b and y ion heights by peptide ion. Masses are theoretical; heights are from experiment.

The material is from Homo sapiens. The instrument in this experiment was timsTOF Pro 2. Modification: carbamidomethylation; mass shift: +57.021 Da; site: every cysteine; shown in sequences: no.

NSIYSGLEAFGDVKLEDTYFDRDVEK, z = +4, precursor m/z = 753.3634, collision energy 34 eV
586.783 100 = y9++
646.352 66 = y5
964.965 38 = y16++
970.468 89 = b18++
1038.500 54 = y17++
1074.018 55 = y18++
1138.540 46 = y19++
1139.537 78 = b11
1223.592 81 = y21++
1267.108 40 = y22++
1287.585 39 = y10
1353.632 45 = b13

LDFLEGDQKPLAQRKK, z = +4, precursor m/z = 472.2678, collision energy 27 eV
315.706 69 = y5++
420.774 65 = y7++
484.822 53 = y8++
548.851 86 = y9++
559.367 51 = y4
630.405 62 = y5
634.875 96 = y11++
699.397 100 = y12++
743.489 57 = y6
755.939 59 = y13++
840.541 70 = y7
968.636 28 = y8

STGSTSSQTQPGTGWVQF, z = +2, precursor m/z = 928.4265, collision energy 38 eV
294.145 58 = y2
393.213 40 = y3
521.220 34 = b6
579.293 45 = y4
608.252 43 = b7
636.314 49 = y5
736.311 25 = b8
737.362 39 = y6
794.383 21 = y7
837.358 41 = b9
891.436 100 = y8
965.417 99 = b10
1019.495 29 = y9
1062.470 36 = b11
1120.542 23 = y10
1220.539 12 = b13
1248.601 38 = y11
1277.560 31 = b14
1463.640 29 = b15
1523.713 31 = y14
1562.708 25 = b16
1610.745 20 = y15
1690.767 32 = b17

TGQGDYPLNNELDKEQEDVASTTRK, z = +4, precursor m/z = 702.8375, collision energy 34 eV
287.135 46 = b3
332.193 52 = y6++
404.262 76 = y3
459.183 42 = b5
503.762 74 = y9++
505.309 25 = y4
567.791 39 = y10++
592.341 75 = y5
622.247 51 = b6
663.378 89 = y6
696.360 51 = y12++
753.873 100 = y13++
762.447 34 = y7
832.384 49 = b8
874.937 29 = y15++
877.474 46 = y8
931.958 50 = y16++
988.980 91 = y17++
1006.516 36 = y9
1023.948 55 = b18++
1045.522 44 = y18++
1094.048 30 = y19++
1175.580 58 = y20++
1189.512 19 = b11
1233.093 53 = y21++
1261.604 36 = y22++
1302.596 32 = b12
1417.623 21 = b13

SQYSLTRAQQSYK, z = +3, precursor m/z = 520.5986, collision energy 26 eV
379.161 32 = b3
491.259 38 = y8++
525.267 33 = y4
547.801 42 = y9++
591.317 55 = y10++
672.849 100 = y11++
707.341 32 = b12++
1035.522 18 = b9

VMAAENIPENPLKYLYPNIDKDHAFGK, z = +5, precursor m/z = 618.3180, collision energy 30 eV
302.153 58 = b3
459.227 68 = y8++
502.233 40 = b5
559.299 29 = y5
616.276 37 = b6
621.317 100 = y11++
674.326 23 = y6
704.369 43 = b13++
729.360 46 = b7
759.391 36 = y13++
785.900 45 = b14++
802.421 37 = y7
842.442 65 = b15++
917.448 32 = y8
961.512 33 = y16++
1010.039 63 = y17++
1067.060 49 = y18++
1131.581 44 = y19++
1241.627 45 = y11

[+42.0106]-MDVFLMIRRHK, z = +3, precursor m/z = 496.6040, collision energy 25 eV
289.085 16 = b2
388.154 9 = b3
477.295 37 = y7++
535.222 8 = b4
550.829 47 = y8++
600.363 38 = y9++
657.877 100 = y10++
953.583 11 = y7